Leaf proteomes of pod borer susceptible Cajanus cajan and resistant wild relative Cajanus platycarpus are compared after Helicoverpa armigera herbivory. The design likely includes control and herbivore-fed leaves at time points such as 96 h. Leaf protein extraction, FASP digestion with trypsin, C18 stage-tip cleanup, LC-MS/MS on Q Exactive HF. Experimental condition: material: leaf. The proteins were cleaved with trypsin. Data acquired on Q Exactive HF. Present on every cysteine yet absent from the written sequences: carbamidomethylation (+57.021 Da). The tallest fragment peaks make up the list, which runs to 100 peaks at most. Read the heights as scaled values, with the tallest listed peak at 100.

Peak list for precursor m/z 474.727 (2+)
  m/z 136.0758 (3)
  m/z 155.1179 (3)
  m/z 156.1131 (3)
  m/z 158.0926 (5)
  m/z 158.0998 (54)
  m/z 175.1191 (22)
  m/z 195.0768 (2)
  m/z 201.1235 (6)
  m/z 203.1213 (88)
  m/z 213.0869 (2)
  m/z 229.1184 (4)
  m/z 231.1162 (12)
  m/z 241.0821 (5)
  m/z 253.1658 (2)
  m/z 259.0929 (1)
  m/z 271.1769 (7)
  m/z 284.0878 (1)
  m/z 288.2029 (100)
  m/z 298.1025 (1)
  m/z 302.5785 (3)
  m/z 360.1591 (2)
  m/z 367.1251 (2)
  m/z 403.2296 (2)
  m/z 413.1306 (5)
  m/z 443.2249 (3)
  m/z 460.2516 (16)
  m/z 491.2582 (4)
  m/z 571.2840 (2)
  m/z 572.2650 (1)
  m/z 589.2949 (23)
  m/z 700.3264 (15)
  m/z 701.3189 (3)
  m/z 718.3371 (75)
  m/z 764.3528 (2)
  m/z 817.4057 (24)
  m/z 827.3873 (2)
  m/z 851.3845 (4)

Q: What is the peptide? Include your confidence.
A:
1) MVEEGDLR, high, 99%

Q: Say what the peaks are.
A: 175.1191 = y1 +R; 288.2029 = y2 +L; 403.2296 = y3 +D; 460.2516 = y4 +G; 589.2949 = y5 +E; 718.3371 = y6 +E; 817.4057 = y7 +V; 231.1162 = b2 +MV; 360.1591 = b3 +E; 158.0926 = y1-NH3; 271.1769 = y2-NH3; 443.2249 = y4-NH3; 571.2840 = y5-H2O; 572.2650 = y5-NH3; 700.3264 = y6-H2O; 203.1213 = a2; 201.1235 = int(VE-CO); 229.1184 = int(VE); 241.0821 = int(EE-H2O); 259.0929 = int(EE)

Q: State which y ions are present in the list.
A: y1, y2, y3, y4, y5, y6 and y7.